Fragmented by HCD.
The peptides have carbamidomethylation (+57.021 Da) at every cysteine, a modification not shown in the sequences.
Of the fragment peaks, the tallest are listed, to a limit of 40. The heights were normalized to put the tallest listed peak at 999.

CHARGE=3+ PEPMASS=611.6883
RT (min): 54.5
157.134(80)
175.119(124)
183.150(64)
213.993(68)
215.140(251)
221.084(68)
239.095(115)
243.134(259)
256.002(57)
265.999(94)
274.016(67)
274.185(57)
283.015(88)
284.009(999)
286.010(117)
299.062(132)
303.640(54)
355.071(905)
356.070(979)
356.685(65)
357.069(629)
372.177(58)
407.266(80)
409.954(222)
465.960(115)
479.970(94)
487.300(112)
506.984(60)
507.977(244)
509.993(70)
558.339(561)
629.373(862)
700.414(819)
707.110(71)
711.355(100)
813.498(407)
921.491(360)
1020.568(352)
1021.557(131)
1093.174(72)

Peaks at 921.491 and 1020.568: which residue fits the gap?
Observed 99.077, residue mass 99.068, matched to valine (V).

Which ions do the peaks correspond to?
y1 +R (175.119), y2 +V (274.185), y4 +NV (487.300), y5 +A (558.339), y6 +A (629.373), y7 +A (700.414), y8 +L (813.498), b2 +IE (243.134), b6 (711.355), b8 +PL (921.491), b9 +V (1020.568), a2 (215.140), internal ELE (372.177), internal PPLV (407.266)

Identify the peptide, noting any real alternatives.
* IELEEPPLVLAAANVVR (99%)

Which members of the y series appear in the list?
y1, y2, y4, y5, y6, y7 and y8.

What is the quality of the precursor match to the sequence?
Using the theoretical m/z of 611.6875, one obtains an error of +1.3 ppm.

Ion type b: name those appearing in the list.
b2, b6, b8 and b9.

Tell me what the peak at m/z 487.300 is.
Assignment for m/z 487.300: y4, i.e. the last 4 residues (NVVR), charge 1+.